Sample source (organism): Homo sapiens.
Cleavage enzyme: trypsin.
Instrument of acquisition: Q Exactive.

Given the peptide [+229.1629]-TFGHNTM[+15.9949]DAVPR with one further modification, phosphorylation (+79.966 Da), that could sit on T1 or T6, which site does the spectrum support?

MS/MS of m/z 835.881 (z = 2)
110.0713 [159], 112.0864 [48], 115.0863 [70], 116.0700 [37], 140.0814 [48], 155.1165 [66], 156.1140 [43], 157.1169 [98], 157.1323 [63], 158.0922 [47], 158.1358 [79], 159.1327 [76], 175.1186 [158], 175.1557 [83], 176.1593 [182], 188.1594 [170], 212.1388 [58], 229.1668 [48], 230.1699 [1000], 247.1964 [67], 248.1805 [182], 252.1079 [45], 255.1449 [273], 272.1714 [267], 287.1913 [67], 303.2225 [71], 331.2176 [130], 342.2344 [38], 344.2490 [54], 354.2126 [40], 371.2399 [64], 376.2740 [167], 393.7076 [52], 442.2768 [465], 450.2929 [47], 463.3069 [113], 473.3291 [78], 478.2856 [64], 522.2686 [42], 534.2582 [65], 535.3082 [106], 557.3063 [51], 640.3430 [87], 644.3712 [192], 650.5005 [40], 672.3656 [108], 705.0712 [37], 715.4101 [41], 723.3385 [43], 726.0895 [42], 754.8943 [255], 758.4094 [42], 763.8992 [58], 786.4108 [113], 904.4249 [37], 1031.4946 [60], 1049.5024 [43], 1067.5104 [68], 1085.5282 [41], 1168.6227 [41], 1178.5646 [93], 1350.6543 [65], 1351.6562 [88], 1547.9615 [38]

Agreement with b1 at 331.2176, b4 at 672.3656 and b5 at 786.4108 is found for T6 but not for T1. The site is T6, and the peptide is written [+229.1629]-TFGHNT[+79.9663]M[+15.9949]DAVPR.

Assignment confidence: 99%
Fragment assignments: 110.07 = imm H, 112.09 = imm R-NH3, 158.09 = y1-NH3, 175.12 = y1, 230.17 = cleaved tag, 255.14 = y2-NH3, 272.17 = y2, 303.22 = a1, 331.22 = b1, 354.21 = y3-NH3, 371.24 = y3, 442.28 = y4, 450.29 = a2, 478.29 = b2, 535.31 = b3, 557.31 = y5, 640.34 = y6-CH4SO, 644.37 = a4, 672.37 = b4, 758.41 = a5, 786.41 = b5